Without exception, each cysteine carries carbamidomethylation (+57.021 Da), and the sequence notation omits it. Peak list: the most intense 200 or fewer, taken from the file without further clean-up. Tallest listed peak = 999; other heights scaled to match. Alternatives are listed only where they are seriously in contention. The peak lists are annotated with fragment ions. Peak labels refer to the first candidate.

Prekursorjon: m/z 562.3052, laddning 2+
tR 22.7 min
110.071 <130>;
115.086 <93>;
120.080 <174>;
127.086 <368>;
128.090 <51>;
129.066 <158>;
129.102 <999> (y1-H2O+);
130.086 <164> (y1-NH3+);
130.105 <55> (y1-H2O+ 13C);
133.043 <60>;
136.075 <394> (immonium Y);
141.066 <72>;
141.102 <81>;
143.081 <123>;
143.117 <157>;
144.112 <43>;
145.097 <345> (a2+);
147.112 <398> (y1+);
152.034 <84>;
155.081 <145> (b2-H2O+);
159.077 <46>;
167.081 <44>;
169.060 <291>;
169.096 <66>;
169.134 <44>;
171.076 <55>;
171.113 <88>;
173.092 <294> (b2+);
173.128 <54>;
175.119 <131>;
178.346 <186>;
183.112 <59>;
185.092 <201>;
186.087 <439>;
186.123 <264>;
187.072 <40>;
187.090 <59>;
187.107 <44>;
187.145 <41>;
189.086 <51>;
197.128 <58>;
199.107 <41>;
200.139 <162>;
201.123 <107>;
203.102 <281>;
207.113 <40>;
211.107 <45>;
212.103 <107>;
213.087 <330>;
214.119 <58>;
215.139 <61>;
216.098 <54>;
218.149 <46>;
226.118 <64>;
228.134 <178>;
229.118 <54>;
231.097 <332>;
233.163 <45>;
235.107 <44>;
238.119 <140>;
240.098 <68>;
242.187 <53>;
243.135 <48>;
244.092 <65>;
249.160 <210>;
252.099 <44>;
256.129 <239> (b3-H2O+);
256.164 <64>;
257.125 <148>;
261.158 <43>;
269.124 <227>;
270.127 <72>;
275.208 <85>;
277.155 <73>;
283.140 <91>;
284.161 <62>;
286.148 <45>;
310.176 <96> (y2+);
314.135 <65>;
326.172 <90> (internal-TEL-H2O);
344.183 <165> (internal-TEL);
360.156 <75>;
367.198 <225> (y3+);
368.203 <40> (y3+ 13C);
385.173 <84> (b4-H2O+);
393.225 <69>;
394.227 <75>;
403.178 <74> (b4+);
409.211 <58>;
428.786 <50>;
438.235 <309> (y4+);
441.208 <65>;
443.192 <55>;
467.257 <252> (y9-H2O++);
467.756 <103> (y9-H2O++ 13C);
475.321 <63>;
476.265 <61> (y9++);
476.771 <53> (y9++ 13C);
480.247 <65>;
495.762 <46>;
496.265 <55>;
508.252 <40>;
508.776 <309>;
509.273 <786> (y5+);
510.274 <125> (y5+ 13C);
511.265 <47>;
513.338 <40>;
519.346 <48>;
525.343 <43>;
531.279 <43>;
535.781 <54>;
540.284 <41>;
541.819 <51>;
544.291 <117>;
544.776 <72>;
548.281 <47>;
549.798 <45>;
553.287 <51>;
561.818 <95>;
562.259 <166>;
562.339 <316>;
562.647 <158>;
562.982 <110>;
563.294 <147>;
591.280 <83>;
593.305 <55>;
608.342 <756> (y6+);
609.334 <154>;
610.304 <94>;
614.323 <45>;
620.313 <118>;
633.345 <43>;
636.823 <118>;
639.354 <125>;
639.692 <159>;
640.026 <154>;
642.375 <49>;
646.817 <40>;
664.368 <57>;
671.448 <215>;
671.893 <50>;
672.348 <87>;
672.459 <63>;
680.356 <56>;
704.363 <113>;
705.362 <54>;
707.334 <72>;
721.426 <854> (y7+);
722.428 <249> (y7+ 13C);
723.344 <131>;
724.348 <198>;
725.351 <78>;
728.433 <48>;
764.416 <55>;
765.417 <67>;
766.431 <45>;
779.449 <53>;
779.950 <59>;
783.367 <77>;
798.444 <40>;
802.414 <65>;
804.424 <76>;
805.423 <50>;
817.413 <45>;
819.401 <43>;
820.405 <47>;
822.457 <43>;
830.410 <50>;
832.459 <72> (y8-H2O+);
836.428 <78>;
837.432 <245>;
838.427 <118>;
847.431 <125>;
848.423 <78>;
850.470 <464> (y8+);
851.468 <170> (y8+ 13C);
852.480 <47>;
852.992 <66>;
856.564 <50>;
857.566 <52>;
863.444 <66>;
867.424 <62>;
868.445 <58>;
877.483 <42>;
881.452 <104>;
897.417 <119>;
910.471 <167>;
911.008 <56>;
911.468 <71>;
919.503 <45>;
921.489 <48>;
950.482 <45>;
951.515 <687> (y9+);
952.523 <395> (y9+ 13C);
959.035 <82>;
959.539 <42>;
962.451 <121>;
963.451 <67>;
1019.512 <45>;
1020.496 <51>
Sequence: ATTELVAAGYK
Assignment confidence: firm
Molecular formula: C50H82N12O17; Calculated mass: 1122.5921 Da; Intensity explained: 37%; Backbone bonds with an ion: 9 of 10; Observed mass: 1122.596 Da; Order not fixed by the main ion series: A1-T2

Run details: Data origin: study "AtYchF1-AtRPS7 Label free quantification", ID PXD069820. Sample source (organism): Arabidopsis thaliana. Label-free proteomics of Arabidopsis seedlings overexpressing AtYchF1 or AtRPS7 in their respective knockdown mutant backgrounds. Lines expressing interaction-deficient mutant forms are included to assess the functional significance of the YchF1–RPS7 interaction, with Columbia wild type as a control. Experimental condition: material: whole seedlings; time: 11 days old. Digestion protease: trypsin. How were the spectra acquired? On Orbitrap Fusion Lumos, using HCD.